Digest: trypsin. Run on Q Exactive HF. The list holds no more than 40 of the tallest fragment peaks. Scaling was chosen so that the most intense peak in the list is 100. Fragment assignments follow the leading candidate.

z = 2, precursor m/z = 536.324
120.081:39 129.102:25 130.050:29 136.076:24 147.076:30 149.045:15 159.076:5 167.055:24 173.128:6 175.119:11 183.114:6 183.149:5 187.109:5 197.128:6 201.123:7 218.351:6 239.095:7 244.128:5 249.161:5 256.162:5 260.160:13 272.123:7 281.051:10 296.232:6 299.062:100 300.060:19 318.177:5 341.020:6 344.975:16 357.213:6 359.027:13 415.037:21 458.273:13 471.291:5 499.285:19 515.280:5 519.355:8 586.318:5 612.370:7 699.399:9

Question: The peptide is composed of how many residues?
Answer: Its length is 10 residues.

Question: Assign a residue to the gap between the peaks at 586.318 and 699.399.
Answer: Gap 113.081: leucine or isoleucine (L/I), residue mass 113.084.

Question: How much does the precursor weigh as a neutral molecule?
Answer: The m/z less the proton mass (1.00728), all multiplied by 2, is 1070.633 Da.

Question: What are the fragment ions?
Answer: y1-NH3 130.050, y1 147.076, a2 173.128, b2-H2O 183.114, b2 201.123, y2 260.160, b5 515.280, b6 586.318, b7 699.399

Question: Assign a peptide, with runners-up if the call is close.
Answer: TVKDAAIILQ 0.85 / TVKDAAILLQ 0.15

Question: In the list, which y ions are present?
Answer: y1 and y2.

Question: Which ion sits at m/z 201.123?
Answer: The peak at m/z 201.123 is the ion b2, which here means the first 2 residues (TV), charge 1+.

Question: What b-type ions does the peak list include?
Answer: b2, b5, b6 and b7.

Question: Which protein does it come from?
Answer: Adenylyltransferase and sulfurtransferase uba4 (uba4, A0AAN5YLH4, Aspergillus lentulus), residues 260 to 269 (not unique: other genes encoding it, 7).